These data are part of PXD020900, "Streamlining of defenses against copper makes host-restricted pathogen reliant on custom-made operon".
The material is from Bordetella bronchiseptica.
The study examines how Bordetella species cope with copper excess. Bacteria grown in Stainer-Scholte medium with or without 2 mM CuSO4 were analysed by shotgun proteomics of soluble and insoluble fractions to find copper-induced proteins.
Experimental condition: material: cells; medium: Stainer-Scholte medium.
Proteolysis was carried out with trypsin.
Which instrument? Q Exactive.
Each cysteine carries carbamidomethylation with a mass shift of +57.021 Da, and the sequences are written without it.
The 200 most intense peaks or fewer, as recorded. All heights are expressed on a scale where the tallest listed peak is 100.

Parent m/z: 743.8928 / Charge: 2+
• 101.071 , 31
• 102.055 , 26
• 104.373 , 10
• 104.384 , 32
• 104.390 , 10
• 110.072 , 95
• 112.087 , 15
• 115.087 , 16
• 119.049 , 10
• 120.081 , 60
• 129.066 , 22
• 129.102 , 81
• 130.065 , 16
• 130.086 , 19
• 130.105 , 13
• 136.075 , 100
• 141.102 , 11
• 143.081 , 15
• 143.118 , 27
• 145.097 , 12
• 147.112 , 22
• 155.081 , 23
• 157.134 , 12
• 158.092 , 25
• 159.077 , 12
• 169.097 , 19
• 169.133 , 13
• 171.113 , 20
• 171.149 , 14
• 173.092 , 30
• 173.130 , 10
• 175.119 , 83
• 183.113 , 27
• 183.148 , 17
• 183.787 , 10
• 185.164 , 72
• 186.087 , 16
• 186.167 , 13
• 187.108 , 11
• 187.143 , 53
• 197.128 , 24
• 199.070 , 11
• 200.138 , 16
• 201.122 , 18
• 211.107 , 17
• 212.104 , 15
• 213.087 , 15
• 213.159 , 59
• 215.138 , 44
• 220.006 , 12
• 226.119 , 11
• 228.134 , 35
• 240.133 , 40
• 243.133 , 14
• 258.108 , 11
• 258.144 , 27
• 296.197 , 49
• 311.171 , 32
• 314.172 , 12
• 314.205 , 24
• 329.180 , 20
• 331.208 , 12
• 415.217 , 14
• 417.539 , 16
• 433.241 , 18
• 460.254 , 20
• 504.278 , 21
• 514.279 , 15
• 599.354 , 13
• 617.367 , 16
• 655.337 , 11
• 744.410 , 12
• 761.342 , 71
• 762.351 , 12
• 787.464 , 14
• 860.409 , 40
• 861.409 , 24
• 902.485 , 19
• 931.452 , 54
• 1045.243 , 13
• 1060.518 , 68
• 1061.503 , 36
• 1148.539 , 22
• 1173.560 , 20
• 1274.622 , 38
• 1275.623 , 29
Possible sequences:
1. IVTIEAVGEDEVGR (prob. 99%)
Molecular formula: C63H107N17O24; Explained intensity: 32%; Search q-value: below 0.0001; Organism: Bordetella bronchiseptica; Measured neutral mass: 1485.771 Da
Annotation: imm E = 102.055, imm R-NH3 = 112.087, y1-NH3+ = 158.092, y1+ = 175.119, a2+ = 185.164, a2+ iso1 = 186.167, b2+ = 213.159, AVG internal = 228.134, b3-H2O+ = 296.197, IEA internal = 314.172, b3+ = 314.205, y3+ = 331.208, TIEA internal = 415.217, y4+ = 460.254, y7+ = 761.342, y7+ iso1 = 762.351, y8+ = 860.409, y8+ iso1 = 861.409, y9+ = 931.452, y12+ = 1274.622, y12+ iso1 = 1275.623